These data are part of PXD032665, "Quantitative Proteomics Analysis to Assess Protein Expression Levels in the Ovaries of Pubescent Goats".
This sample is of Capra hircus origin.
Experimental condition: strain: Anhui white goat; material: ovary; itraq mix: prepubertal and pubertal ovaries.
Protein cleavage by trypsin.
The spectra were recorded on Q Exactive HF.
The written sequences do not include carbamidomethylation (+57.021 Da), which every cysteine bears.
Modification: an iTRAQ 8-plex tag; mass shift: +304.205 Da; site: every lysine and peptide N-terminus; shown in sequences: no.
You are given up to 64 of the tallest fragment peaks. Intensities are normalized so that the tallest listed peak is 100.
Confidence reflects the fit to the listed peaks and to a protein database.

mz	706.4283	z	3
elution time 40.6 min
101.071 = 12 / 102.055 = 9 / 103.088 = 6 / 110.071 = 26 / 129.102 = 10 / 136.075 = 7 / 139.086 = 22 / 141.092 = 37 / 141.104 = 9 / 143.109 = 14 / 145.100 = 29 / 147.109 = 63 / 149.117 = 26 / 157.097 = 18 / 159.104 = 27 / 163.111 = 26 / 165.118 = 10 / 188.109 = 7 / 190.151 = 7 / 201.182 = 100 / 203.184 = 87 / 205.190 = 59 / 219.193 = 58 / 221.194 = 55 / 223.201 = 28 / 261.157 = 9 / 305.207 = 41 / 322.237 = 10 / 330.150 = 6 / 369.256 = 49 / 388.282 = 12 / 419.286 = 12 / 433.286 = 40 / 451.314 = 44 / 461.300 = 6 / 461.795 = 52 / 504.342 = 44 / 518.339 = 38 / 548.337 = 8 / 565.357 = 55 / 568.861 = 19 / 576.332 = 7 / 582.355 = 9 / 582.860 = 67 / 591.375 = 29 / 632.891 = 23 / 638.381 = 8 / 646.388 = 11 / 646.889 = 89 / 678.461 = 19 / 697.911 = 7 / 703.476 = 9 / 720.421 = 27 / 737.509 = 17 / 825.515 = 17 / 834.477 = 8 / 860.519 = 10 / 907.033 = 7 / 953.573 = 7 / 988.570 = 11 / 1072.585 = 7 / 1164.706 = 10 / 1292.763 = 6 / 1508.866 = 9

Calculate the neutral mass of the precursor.
M = (m/z − 1.00728) × 3 = 2116.263 Da.

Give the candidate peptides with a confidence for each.
KQGLEQFINK (confidence 99%)

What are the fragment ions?
* 451.314 = y1
* 565.357 = y2
* 825.515 = y4
* 953.573 = y5
* 737.509 = b1
* 369.256 = b1++
* 433.286 = b2++
* 461.795 = b3++
* 518.339 = b4++
* 1164.706 = b5
* 582.860 = b5++
* 1292.763 = b6
* 646.889 = b6++
* 720.421 = b7++
* 548.337 = y2-NH3
* 638.381 = b6-NH3++
* 101.071 = Q immonium
* 102.055 = E immonium

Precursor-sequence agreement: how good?
The computed m/z is 706.4330; the error is therefore -6.7 ppm.

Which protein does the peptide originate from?
Sorting nexin-3 (SNX3, A0A452DPL6), residues 119 to 128.